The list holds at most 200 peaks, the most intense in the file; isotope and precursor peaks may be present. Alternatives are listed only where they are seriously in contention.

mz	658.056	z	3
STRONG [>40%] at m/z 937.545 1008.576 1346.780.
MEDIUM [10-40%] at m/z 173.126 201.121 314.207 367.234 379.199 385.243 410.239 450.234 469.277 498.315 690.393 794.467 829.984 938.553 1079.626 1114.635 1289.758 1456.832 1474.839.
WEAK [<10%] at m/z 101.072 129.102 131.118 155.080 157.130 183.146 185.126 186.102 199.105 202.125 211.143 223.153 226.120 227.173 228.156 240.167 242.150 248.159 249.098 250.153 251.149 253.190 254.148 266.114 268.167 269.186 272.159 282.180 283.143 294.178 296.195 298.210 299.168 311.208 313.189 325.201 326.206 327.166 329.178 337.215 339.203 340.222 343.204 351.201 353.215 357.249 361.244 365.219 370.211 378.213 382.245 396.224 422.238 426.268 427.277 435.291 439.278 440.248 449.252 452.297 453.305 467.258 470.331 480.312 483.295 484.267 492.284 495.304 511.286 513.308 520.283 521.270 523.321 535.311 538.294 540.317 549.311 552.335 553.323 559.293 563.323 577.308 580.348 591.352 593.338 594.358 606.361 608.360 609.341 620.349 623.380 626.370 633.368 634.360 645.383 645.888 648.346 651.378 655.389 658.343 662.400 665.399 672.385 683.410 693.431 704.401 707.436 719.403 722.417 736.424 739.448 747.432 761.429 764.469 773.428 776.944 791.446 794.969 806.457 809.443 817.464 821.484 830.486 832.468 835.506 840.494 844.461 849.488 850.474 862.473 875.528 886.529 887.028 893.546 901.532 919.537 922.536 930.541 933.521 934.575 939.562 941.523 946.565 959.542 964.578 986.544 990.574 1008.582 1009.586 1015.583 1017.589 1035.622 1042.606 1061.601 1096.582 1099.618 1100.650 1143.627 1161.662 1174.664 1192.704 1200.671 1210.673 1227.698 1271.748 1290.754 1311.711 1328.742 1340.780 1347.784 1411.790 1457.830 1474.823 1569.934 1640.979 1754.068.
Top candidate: SLLALQGPLAAPTLQHLTK
Match probability: 0.99
Mods: none; Monoisotopic mass: 1971.1517 Da; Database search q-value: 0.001; Precursor neutral mass: 1971.146 Da; Order not fixed by the main ion series: S1-L2, L5-G7, Q15-H16, T18-K19
Fragment matches: 101.072: imm. Q; 129.102: y1-H2O; 155.080: int GP; 173.126: a2; 201.121: b2; 202.125: b2 M+1; 211.143: int PL; 223.153: int HL-CO; 227.173: int LL; 242.150: int LQ; 248.159: y2; 251.149: int HL; 268.167: int GPL; 282.180: int PLA; 296.195: b3-H2O; 298.210: int LLA; 313.189: int ALQ; 314.207: b3; 339.203: int GPLA; 357.249: a4; 361.244: y3; 367.234: b4-H2O; 370.211: int ALQG; 385.243: b4; 396.224: int LQGP; 426.268: int LALQ; 440.248: int PTLQ; 469.277: y8^2; 480.312: b5-H2O; 540.317: y10^2; 577.308: int PTLQH; 591.352: y17^3; 609.341: y5-NH3; 626.370: y5; 645.383: y12^2; 645.888: y12^2 M+1; 665.399: b7-H2O; 683.410: b7; 690.393: int PTLQHL; 722.417: y6-NH3; 739.448: y6; 794.467: y15^2; 794.969: y15^2 M+1; 806.457: b16^2; 829.984: y16^2; 830.486: y16^2 M+1; 840.494: y7; 875.528: b9-H2O; 886.529: y17^2; 887.028: y17^2 M+1; 893.546: b9; 919.537: y8-H2O; 937.545: y8; 938.553: y8 M+1; 939.562: y8 M+2; 946.565: b10-H2O; 964.578: b10; 990.574: y9-H2O; 1008.582: y9; 1035.622: b11; 1061.601: y10-H2O; 1079.626: y10; 1192.704: y11; 1271.748: y12-H2O; 1289.758: y12; 1290.754: y12 M+1

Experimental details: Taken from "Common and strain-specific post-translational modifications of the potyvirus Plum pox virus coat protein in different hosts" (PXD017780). Sample details: material: purified virions; extract: phosphopeptide enrichment (IMAC). The proteins underwent trypsin digestion. These spectra were measured on TripleTOF 5600.